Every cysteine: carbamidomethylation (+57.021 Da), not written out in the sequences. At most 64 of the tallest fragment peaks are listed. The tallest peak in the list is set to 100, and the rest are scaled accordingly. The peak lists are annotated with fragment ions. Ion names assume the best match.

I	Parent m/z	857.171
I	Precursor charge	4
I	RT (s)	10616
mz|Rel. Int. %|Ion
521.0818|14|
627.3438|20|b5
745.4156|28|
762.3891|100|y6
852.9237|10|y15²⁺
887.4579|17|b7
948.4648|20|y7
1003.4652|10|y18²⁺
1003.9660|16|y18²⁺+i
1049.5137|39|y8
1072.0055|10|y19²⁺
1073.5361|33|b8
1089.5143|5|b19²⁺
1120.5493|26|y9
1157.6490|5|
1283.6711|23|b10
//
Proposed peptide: ELLRDPYWPLHADDDLGGNKATWPAQYQR, probable, 90%
Calculated mass: 3424.6589 Da
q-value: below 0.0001
Protein: Xenobiotic reductase (PP_1478, Q88MU0)
Location: 325-353
Organism: Pseudomonas putida
Precursor neutral mass: 3424.655 Da
Order taken from the database: E1-D5, P6-Y7, P9-L10, A12-D14, D15-N19, P24-R29

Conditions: Organism(s): Pseudomonas putida KT2440. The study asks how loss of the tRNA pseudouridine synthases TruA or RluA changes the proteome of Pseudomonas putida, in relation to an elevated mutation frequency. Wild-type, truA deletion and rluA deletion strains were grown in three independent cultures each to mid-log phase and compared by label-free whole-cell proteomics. Sample conditions: strain: PaW85 (KT2440 isogenic); material: whole cells; genotype: truA deletion; medium: M9 glucose + casamino acids; time: mid-log phase. The proteins underwent trypsin digestion. Measured on LTQ Orbitrap XL.